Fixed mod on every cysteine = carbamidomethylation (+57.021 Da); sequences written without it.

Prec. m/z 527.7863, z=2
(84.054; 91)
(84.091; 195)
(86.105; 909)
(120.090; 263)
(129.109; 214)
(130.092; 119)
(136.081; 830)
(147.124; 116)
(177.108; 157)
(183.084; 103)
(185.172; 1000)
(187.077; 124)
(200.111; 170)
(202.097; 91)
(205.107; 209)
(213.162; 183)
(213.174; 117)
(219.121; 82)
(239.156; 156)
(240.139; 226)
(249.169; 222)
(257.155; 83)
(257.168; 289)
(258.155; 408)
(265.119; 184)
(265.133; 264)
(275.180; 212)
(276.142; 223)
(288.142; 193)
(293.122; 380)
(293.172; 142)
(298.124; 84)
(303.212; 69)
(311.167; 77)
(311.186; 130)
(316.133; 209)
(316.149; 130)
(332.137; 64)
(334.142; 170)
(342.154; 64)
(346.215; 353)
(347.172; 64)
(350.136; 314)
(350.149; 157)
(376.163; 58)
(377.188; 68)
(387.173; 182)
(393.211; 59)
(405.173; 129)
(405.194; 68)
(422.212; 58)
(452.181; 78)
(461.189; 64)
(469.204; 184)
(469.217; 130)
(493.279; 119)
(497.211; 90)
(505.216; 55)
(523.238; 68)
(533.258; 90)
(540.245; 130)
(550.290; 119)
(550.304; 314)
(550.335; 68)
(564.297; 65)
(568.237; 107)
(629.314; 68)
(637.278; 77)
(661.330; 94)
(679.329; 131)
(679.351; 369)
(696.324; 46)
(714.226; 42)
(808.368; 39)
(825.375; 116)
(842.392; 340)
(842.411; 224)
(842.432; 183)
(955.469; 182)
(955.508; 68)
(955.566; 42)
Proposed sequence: VLYEGFAQK
How sure: low, 50%
Other candidates: VIYEGFAQK - low, 40%
I/L variants: identical fragment masses.
Measured neutral mass: 1053.558 Da
Fragment ions (best match): y6+ (679.351), y3+ (346.215), y5+ (550.304), y7+ (842.411), y2+ (275.180), b2+ (213.162), y4+ (493.279), y7-NH3+ (825.375), y6-H2O+ (661.330), y8+ (955.508)

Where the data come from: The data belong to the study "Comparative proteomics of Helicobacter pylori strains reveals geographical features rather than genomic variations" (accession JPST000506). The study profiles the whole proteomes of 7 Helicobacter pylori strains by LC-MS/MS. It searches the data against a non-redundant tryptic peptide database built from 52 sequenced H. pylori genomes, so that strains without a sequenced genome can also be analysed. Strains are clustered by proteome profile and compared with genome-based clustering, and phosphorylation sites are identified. The sample: organism: Helicobacter pylori. Cleaved with trypsin.